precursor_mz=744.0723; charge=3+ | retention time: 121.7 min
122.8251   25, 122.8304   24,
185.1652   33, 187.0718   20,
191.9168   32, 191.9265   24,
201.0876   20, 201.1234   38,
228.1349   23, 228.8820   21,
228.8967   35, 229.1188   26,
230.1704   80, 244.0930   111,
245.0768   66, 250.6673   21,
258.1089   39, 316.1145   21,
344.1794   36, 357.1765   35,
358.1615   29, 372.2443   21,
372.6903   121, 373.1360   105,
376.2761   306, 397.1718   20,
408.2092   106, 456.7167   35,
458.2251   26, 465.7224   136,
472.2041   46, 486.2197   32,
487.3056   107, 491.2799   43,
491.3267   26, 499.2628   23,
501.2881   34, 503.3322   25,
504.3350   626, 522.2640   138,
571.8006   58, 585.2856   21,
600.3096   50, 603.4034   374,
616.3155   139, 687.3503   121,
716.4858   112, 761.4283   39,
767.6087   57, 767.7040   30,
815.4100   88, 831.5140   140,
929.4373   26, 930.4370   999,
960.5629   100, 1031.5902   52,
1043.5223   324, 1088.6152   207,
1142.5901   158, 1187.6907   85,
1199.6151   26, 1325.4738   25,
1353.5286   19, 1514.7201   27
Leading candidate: [TMT6plex]-AAEDAGADIVGAEDLVQK[TMT6plex] - confident, 99%
Monoisotopic mass: 2229.1894 Da
Precursor error: +2.5 ppm
Bond coverage: 15 of 17
Protein: Large ribosomal subunit protein uL1 (rplA, A0A0D6U4U2)
Residues: 86-103
Explained peaks: internal DA = 187.0718; internal AE = 201.0876; internal DI-CO = 201.1234; internal VQ = 228.1349; internal DI = 229.1188; intact tag = 230.1704; internal DAG = 244.0930; internal ED = 245.0768; internal GAE = 258.1089; internal AED = 316.1145; internal GADI = 357.1765; internal EDL = 358.1615; b2 = 372.2443; internal EDAG = 373.1360; y1 = 376.2761; y2-NH3 = 487.3056; b3 = 501.2881; y2 = 504.3350; y3 = 603.4034; b4 = 616.3155; b5 = 687.3503; y4 = 716.4858; b7 = 815.4100; y5 = 831.5140; b8 = 930.4370; y6 = 960.5629; y7 = 1031.5902; b9 = 1043.5223; y8 = 1088.6152; b10 = 1142.5901; y9 = 1187.6907; b11 = 1199.6151; b14 = 1514.7201

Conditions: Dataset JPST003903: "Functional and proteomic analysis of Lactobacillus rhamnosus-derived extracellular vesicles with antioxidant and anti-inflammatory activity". Species of origin: Lacticaseibacillus rhamnosus. Sample details: strain: BS-Pro-8 (KCTC 15876BP); material: bacterial vesicles (extracellular vesicles and cell-derived vesicles, pooled); method: TMT 6-plex, nano-LC C18, Orbitrap Exploris 480; tmt channels: extracellular vesicles and cell-derived vesicles. The protease here was trypsin. Fragmentation was done with HCD.